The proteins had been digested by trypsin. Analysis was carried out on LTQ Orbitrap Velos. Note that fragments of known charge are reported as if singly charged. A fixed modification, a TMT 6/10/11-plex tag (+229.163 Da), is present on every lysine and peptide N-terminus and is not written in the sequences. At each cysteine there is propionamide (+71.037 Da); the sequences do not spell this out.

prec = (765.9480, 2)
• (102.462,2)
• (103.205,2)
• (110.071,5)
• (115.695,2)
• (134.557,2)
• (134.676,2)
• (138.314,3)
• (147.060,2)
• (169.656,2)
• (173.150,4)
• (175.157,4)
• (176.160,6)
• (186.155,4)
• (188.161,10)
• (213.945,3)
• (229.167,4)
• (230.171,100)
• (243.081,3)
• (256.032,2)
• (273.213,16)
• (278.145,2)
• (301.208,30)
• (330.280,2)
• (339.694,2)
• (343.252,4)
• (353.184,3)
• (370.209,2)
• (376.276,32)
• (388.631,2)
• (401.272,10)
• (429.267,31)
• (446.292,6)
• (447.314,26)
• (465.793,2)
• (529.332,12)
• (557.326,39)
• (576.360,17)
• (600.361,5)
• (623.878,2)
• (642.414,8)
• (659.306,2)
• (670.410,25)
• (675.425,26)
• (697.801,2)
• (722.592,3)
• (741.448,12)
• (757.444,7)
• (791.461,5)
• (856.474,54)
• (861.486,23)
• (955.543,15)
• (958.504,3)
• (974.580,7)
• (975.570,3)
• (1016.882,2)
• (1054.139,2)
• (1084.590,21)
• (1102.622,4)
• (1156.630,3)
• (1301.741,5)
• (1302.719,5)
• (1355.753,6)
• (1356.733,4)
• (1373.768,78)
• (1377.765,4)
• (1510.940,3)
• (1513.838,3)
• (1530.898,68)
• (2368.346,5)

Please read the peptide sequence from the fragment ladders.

Precursor neutral mass is 1529.881 Da (m/z 765.9480, charge state 2+).

Start at 19.018 (water plus a proton) and follow the y series from the C-terminus:
y1 376.276: +357.258 = K(+229.16)
y2 447.314: +71.038 = A
y3 576.360: +129.046 = E
y4 675.425: +99.065 = V
y ion 861.486: +186.061 = a gap that fits W, or A + D, or E + G (order open)
y ion 974.580: +113.094 = L/I
From the last y ion to the intact peptide (MH+): 556.31 = an open gap

b series, N-terminal residue first, counted from a proton (1.007):
b1 301.208: +300.201 = A with the terminal +229.16
b2 429.267: +128.059 = Q
b3 557.326: +128.059 = Q
b4 670.410: +113.084 = L/I
b5 741.448: +71.038 = A
b6 856.474: +115.026 = D
b7 955.543: +99.069 = V
b8 1084.590: +129.047 = E
Beyond the last b ion, up to the whole peptide (MH+, less water): 428.29 = a gap that fits A + K(+229.16) (order open)

Result: AQQLADVEAK, 1529.882 Da (calculated). The steps do not tell L from I, so the letters chosen there are not shown by the ladders.

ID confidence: 99%
Identified fragments: {"tag ion": 230.171, "precursor": 1530.898, "b6": 856.474, "b3": 557.326, "y1": 376.276, "b2": 429.267, "b1": 301.208, "y4": 675.425, "y2": 447.314, "b4": 670.410, "y6": 861.486, "b8": 1084.590, "y3": 576.360, "a1": 273.213, "b7": 955.543, "a3": 529.332, "b5": 741.448, "a2": 401.272, "a4": 642.414, "y7": 974.580, "precursor-NH3 2+": 757.444, "int. QQL": 370.209}